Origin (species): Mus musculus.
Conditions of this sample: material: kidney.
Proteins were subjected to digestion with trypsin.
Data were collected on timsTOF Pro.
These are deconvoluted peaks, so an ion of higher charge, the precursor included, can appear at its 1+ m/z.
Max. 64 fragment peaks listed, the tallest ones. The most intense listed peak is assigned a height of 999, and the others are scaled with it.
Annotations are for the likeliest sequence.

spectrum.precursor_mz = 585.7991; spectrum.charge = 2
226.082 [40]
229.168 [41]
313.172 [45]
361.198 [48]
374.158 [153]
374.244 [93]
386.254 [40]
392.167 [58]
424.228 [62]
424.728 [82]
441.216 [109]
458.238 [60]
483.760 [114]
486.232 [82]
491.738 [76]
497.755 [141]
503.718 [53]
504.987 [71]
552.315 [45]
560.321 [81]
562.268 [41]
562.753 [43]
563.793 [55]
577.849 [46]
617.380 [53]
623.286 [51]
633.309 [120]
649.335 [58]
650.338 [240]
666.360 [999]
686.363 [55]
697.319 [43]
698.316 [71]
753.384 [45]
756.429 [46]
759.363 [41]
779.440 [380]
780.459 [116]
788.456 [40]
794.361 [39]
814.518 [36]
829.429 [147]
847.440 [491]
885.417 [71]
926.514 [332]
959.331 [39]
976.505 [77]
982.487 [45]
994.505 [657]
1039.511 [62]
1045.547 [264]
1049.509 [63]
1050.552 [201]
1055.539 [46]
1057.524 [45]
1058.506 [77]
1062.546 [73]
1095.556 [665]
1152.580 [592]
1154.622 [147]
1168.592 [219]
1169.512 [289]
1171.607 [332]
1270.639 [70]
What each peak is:
| m/z | ion |
|---|---|
| 698.316 | y5 |
| 633.309 | b5 |
| 847.440 | b6 +K(hib) |
| 424.228 | b6²⁺ |
| 994.505 | b7 +F |
| 497.755 | b7²⁺ |
| 1095.556 | b8 +T |
| 1039.511 | y8-H2O |
| 829.429 | b6-H2O |
| 976.505 | b7-H2O |
| 623.286 | int. C(cam)K(hib)FT |
First choice: LPYVC(cam)K(hib)FTG (90%)
Explained intensity: 28%; Cleavages seen: 5 of 8; Source protein: Regenerating islet-derived protein 3-beta (Reg3b, P35230); Stretches of unproven order: L1-V4